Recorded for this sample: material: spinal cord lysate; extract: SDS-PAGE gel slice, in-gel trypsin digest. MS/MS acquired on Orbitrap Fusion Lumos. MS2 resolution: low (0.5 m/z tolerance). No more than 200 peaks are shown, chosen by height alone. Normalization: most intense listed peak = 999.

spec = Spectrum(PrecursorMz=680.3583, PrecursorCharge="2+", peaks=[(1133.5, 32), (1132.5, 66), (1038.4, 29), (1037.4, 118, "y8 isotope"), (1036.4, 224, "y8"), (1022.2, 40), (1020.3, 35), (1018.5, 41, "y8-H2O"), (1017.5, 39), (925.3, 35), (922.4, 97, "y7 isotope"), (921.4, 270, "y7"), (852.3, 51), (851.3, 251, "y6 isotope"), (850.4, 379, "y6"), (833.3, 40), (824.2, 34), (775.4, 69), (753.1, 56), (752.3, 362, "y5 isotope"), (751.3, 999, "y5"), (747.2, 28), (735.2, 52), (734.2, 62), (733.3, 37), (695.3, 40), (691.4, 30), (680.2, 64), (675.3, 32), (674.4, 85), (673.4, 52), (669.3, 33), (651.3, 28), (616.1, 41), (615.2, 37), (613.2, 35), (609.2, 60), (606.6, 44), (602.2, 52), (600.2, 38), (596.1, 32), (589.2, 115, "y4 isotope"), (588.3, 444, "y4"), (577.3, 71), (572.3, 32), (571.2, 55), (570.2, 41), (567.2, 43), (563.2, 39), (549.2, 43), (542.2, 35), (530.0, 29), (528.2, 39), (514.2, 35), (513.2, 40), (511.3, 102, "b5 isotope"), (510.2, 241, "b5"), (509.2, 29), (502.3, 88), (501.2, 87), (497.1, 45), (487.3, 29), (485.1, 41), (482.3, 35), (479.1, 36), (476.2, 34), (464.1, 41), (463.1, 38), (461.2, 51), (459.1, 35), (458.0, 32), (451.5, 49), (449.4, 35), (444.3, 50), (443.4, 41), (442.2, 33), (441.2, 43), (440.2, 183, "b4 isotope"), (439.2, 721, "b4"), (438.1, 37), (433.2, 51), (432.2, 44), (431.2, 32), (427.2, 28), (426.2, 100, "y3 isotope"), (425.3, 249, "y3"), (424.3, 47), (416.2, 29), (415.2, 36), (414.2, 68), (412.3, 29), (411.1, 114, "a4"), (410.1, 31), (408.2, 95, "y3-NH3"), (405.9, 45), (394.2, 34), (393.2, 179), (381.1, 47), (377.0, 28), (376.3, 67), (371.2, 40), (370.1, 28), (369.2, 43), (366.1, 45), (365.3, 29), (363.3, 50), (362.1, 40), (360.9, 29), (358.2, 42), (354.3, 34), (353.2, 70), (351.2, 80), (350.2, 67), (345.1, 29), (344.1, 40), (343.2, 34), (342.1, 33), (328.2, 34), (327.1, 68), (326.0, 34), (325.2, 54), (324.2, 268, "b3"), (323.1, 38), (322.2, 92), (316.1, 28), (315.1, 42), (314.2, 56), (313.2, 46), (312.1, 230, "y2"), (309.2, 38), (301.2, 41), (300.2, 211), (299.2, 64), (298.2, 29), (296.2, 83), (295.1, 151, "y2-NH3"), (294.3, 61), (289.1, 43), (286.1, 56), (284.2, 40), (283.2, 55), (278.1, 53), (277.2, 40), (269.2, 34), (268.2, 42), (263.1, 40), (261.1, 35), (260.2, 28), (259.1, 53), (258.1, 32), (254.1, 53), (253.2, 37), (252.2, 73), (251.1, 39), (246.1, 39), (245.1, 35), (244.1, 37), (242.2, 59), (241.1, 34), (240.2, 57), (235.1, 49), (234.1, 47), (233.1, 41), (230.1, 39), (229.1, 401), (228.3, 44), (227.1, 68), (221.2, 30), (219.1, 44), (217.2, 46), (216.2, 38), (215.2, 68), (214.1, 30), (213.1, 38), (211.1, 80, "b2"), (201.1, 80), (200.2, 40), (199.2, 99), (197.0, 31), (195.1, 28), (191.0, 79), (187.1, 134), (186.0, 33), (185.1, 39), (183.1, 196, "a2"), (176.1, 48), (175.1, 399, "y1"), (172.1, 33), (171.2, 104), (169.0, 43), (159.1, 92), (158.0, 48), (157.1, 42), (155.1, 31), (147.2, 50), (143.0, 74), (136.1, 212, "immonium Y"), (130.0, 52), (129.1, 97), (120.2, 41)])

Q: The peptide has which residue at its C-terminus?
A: Arginine [R].

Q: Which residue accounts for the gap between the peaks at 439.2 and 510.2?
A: Delta = 71.0; match: alanine (A) (residue mass 71.0).

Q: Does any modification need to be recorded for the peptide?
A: Yes. What should be reported: ammonia loss on the N-terminus.

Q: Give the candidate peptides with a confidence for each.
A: [-17.0265]-QVLDAVYYLHR
Match confidence: confident, 99%
Runners-up: nothing close

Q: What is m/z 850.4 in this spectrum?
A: Ion: y6. m/z: 850.4. Corresponds to the last 6 residues (VYYLHR), charge 1+.